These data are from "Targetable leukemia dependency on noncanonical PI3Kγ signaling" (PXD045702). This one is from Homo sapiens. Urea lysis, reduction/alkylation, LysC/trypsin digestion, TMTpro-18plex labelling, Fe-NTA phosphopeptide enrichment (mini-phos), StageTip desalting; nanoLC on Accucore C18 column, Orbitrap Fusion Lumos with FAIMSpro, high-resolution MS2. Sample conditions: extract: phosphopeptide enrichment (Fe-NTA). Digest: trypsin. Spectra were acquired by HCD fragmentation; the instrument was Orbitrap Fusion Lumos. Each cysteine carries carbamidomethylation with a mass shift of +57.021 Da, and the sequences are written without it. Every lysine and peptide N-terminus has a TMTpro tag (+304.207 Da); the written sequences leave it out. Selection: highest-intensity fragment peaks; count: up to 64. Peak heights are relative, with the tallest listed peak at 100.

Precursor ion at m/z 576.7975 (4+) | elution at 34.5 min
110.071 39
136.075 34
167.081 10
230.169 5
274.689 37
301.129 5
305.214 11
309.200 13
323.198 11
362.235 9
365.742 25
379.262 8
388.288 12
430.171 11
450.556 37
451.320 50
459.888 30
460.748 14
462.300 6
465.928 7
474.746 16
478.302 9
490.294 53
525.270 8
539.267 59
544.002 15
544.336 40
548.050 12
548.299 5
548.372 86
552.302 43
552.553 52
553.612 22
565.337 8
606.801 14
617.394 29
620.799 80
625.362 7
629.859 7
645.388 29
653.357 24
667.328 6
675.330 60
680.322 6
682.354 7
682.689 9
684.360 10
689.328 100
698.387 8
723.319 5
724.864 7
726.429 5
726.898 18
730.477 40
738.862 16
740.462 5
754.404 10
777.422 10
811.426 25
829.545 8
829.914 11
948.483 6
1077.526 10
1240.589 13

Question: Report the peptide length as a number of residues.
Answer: Residues: 14.

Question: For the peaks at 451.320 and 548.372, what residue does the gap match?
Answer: gap=97.052; residue=proline (P); residue mass=97.053

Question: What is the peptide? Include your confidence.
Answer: GQYTGHEYHVLS(+79.97)PK (very high)

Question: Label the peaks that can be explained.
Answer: [(110.071, "imm(H)"), (136.075, "imm(Y)"), (274.689, "y2++"), (301.129, "int. YH"), (305.214, "intact tag"), (309.200, "y3-H3PO4++"), (362.235, "b1"), (365.742, "y4-H3PO4++"), (430.171, "int. HEY"), (451.320, "y1"), (459.888, "b9+++"), (462.300, "a2"), (474.746, "b6++"), (490.294, "b2"), (539.267, "b7++"), (548.372, "y2"), (552.302, "precursor-H3PO4++++"), (552.553, "precursor-H3PO4++++ isotope"), (565.337, "y7-H3PO4++"), (617.394, "y3-H3PO4"), (620.799, "b8++"), (625.362, "a3"), (629.859, "y8-H3PO4++"), (653.357, "b3"), (680.322, "b9-H2O++"), (689.328, "b9++"), (698.387, "y9-H3PO4++"), (726.898, "y10-H3PO4++"), (730.477, "y4-H3PO4"), (738.862, "b10++"), (754.404, "b4"), (777.422, "y11-H3PO4++"), (811.426, "b5"), (829.545, "y5-H3PO4"), (829.914, "b12-H3PO4++"), (948.483, "b6"), (1077.526, "b7"), (1240.589, "b8")]

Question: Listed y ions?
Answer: y1 and y2.

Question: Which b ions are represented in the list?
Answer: b1, b2, b3, b4, b5, b6, b7, b8, b9 and b10.

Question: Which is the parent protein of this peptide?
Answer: Microtubule organization protein AKNA (AKNA, Q7Z591), residues 1217 to 1230.

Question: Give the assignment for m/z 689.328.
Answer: At m/z 689.328 the ion is b9++, which denotes the first 9 residues (GQYTGHEYH), charge 2+.